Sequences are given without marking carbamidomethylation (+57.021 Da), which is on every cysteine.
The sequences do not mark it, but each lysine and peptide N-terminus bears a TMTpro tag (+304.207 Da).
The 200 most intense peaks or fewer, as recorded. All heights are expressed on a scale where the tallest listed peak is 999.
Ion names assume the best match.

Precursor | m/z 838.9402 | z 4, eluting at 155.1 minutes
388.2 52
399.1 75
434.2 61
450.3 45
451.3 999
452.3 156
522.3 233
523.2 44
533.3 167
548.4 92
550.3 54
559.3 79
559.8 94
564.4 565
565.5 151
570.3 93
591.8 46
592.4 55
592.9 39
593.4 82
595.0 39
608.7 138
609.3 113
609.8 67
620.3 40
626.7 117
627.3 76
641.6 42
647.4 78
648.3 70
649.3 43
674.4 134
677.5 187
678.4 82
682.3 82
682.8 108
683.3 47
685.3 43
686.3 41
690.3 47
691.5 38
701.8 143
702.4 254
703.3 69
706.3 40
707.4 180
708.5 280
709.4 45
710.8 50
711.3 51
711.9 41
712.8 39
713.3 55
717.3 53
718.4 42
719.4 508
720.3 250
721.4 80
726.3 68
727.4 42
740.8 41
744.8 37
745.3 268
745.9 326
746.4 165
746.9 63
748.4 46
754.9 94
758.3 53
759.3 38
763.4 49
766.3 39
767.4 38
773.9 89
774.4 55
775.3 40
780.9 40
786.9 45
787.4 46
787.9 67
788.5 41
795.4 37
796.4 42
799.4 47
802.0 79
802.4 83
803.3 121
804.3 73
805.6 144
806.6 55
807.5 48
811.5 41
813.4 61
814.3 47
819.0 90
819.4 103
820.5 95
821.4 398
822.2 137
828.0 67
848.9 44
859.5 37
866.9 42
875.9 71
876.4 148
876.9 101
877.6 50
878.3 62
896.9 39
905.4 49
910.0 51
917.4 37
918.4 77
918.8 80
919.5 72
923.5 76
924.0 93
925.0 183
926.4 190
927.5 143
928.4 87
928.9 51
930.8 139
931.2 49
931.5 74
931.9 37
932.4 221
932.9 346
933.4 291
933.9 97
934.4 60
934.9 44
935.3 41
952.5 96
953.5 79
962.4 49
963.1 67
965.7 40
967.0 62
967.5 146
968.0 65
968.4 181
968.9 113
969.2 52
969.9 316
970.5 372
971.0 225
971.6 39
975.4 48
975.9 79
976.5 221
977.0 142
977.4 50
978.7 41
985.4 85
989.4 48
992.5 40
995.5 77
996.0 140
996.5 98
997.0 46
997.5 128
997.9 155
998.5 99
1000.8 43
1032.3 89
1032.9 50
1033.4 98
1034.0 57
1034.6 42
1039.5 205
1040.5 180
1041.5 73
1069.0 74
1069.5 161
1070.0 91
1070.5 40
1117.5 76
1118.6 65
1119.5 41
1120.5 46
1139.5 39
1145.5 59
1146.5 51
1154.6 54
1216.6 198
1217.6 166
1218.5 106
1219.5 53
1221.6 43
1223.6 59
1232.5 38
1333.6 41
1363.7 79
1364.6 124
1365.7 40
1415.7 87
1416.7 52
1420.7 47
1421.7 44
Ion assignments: 451.3 = y1, 564.4 = y2, 677.5 = y3, 805.6 = y4, 996.0 = y15²⁺, 1069.5 = y16²⁺, 434.2 = b1, 533.3 = b2, 719.4 = b3, 1117.5 = b7, 1216.6 = b8, 1363.7 = b9, 1420.7 = b10, 876.4 = b13²⁺, 932.9 = b14²⁺, 976.5 = b15²⁺, 452.3 = y1 isotope, 565.5 = y2 isotope, 678.4 = y3 isotope, 720.3 = b3 isotope, 806.6 = y4 isotope, 1217.6 = b8 isotope, 1421.7 = b10 isotope
Peptide: EVWPEGDVFGSQDISPEEEIQLLK
Chance of being right: 0.99
Mods: only the fixed ones
Molecular formula: C139[13C]14H236N30[15N]4O49
Calculated monoisotopic mass: 3351.7371 Da
Precursor mass error: -1.6 ppm
Intensity explained: 25%
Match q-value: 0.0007
Source protein: Protein timeless homolog (TIMELESS, Q9UNS1)
Taxon: Homo sapiens
Observed mass: 3351.732 Da

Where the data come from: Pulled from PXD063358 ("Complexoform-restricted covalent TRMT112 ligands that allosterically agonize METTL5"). Species: Homo sapiens. The proteins had been digested by trypsin. MS/MS fragmentation: CID. Expect fragment mass errors of up to 0.5 m/z.